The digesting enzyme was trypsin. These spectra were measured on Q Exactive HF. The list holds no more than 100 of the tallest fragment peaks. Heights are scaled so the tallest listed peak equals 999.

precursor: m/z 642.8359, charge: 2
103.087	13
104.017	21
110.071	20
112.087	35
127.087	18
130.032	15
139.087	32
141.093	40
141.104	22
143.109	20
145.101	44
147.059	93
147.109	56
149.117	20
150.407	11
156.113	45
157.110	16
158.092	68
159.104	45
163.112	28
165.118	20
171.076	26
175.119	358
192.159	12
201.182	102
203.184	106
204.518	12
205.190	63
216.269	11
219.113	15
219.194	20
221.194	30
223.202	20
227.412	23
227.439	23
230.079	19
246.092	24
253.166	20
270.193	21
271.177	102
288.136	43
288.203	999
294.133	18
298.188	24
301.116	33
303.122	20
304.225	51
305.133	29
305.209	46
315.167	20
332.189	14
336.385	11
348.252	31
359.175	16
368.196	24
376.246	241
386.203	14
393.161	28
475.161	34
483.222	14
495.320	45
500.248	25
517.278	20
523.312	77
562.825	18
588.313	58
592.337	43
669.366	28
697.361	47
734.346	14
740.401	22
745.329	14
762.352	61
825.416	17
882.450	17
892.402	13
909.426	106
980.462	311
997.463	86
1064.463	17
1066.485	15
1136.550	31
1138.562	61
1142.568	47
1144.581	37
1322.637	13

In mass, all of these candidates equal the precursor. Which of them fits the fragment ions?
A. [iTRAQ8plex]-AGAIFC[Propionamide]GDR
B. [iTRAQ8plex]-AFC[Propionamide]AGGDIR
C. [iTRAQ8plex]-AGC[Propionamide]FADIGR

B.

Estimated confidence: good
Fragment assignments: immonium R-17 (112.09); y1-18 (157.11); y1-17 (158.09); y1 (175.12); GGD internal (230.08); C[Propionamide]A internal (246.09); y2-18 (270.19); y2-17 (271.18); y2 (288.20); AGGD internal (301.12); intact tag (305.21); a1 (348.25); b1 (376.25); y3-17 (386.20); FC[Propionamide]A internal (393.16); a2 (495.32); y5-17 (500.25); y5 (517.28); b2 (523.31); y6 (588.31); a3 (669.37); b3 (697.36); y7-17 (745.33); y7 (762.35); b5 (825.42); b6 (882.45); y8-17 (892.40); y8 (909.43); b7 (997.46)